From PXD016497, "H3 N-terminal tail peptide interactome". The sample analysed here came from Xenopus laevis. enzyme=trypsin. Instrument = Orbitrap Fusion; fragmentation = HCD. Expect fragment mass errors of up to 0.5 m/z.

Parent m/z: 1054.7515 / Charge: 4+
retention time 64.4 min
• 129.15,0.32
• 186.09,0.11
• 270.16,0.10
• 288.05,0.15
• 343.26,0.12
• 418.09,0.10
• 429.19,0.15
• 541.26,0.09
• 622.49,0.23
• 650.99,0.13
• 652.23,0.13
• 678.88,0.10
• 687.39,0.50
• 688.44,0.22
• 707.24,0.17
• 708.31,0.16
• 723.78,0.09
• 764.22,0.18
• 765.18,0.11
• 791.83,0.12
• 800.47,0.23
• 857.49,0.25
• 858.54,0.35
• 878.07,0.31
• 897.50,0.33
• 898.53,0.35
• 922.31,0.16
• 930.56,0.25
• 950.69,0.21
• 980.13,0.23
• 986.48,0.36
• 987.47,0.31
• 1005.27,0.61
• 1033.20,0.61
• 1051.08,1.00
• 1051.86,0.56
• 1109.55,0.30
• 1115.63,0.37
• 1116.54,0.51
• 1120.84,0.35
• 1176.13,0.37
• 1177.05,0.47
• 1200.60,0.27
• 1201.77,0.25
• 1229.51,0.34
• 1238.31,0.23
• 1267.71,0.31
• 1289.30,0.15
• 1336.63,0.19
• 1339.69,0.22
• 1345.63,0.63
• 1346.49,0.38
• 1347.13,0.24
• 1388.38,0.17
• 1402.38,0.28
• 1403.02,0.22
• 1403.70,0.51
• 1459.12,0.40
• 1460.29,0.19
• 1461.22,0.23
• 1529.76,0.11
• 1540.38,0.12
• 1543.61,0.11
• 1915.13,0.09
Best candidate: ISSMNSAHCEHVEDEGESRYVLTDIIGKEEGIGVENLR (confidence 90%)
PTMs: none; Chemical formula: C176H283N51O65S2; Calculated mass: 4214.9849 Da; Bonds covered: 14 of 37; Precursor neutral mass: 4214.977 Da; Order taken from the database: I1-S2, S3-A7, H8-V12, E13-D14, E15-D24, G33-V34, E35-R38
Peaks accounted for:
| m/z | ion |
|---|---|
| 270.16 | b3-H2O or y2-H2O |
| 288.05 | b3 or y2 |
| 429.19 | y8²⁺ |
| 622.49 | y11²⁺ |
| 650.99 | y12²⁺ |
| 687.39 | y6 |
| 688.44 | y6+i |
| 764.22 | y14²⁺ |
| 800.47 | y7 |
| 857.49 | y8 |
| 897.50 | b24³⁺ |
| 986.48 | y9 |
| 1115.63 | y10 |
| 1120.84 | b30³⁺ |
| 1176.13 | y31³⁺ |
| 1229.51 | b34³⁺ |
| 1336.63 | b24-H2O²⁺ |
| 1339.69 | y36³⁺ |
| 1345.63 | b24²⁺ |
| 1402.38 | b25²⁺ |
| 1459.12 | b26²⁺ |
| 1461.22 | y26²⁺ |
| 1540.38 | b14 |